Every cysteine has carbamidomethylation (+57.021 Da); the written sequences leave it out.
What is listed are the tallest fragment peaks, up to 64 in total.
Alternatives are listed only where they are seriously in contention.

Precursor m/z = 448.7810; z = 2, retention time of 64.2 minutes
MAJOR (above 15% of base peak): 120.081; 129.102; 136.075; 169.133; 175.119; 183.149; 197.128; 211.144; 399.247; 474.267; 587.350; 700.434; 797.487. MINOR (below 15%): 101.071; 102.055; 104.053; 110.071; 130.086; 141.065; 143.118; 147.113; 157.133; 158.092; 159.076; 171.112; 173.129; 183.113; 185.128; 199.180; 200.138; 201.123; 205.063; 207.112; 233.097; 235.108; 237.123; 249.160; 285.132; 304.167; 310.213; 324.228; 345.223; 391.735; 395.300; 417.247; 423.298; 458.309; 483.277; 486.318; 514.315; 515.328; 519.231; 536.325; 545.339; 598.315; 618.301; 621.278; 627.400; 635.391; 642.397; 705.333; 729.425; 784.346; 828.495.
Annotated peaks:
mz,ion
175.119,y1
417.247,y3
474.267,y4
587.350,y5
700.434,y6
797.487,y7
399.247,y7 2+
197.128,b2
310.213,b3
423.298,b4
158.092,y1-NH3
169.133,a2
395.300,a4
143.118,int. IG-CO
171.112,int. IG
183.149,int. PL-CO
211.144,int. PL
324.228,int. PLI
102.055,immonium E
Best hit: VPLIGIER, 0.99
Elemental formula: C41H73N11O11
Calculated mass: 895.5491 Da
Precursor error: -1.8 ppm
Explained intensity: 73%
Precursor neutral mass: 895.547 Da
Residues whose order the peaks leave open: I6-E7
Further peaks fit a co-eluting peptide: AYFHVSPSIGIR (3+), giving b2 235.108, y3 345.223, y4 458.309, b4 519.231, y5 545.339, b5 618.301, y6 642.397, b6 705.333, y7 729.425, y8 828.495

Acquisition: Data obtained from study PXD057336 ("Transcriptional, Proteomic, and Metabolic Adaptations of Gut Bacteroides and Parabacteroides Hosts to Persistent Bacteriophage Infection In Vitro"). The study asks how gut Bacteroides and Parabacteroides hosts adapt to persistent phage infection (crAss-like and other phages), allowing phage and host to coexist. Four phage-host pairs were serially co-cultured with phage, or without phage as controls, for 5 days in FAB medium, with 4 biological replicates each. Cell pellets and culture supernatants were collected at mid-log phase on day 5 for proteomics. Digested with trypsin. Measured on Orbitrap Exploris 480 (HCD).